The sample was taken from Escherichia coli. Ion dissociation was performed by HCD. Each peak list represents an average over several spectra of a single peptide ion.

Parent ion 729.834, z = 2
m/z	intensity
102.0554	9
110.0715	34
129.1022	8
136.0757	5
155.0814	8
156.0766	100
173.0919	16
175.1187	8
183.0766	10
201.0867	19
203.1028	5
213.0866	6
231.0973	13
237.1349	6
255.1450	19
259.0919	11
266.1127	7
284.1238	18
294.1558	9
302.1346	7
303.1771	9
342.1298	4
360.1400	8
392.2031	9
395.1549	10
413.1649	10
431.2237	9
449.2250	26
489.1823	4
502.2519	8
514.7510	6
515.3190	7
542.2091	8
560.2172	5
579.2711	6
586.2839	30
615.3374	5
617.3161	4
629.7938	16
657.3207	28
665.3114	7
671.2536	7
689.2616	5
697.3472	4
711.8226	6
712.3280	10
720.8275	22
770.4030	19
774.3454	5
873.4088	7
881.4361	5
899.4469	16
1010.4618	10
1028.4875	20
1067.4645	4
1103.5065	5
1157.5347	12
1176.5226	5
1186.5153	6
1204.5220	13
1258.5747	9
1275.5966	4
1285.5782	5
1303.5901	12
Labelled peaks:
- 156.0766: y1 +H
- 255.1450: y2 +V
- 392.2031: y3 +H
- 449.2250: y4 +G
- 586.2839: y5 +H
- 657.3207: y6 +A
- 770.4030: y7 +L
- 899.4469: y8 +E
- 1028.4875: y9 +E
- 514.7510: y9^2+
- 1157.5347: y10 +E
- 579.2711: y10^2+
- 1258.5747: y11 +T
- 629.7938: y11^2+
- 665.3114: y12^2+ +A
- 201.0867: b2 +EA
- 302.1346: b3 +T
- 560.2172: b5 +EE
- 689.2616: b6 +E
- 1067.4645: b10
- 1204.5220: b11 +H
- 1303.5901: b12 +V
- 237.1349: y2-H2O
- 881.4361: y8-H2O
- 183.0766: b2-H2O
- 284.1238: b3-H2O
- 413.1649: b4-H2O
- 542.2091: b5-H2O
- 671.2536: b6-H2O
- 1186.5153: b11-H2O
- 1285.5782: b12-H2O
- 102.0554: a1
- 173.0919: a2
- 1176.5226: a11
- 1275.5966: a12
- 720.8275: prec-H2O^2+
- 203.1028: int. TE-CO
- 213.0866: int. TE-H2O
- 231.0973: int. TE
- 259.0919: int. EE
- 294.1558: int. GHV
- 342.1298: int. TEE-H2O
- 360.1400: int. TEE
- 489.1823: int. TEEE
- 110.0715: immonium H
Matches:
  EATEEELAHGHVH | 0.99
Theoretical neutral mass: 1457.6535 Da | Cleavages seen: 12 of 12 | Taxon: Escherichia coli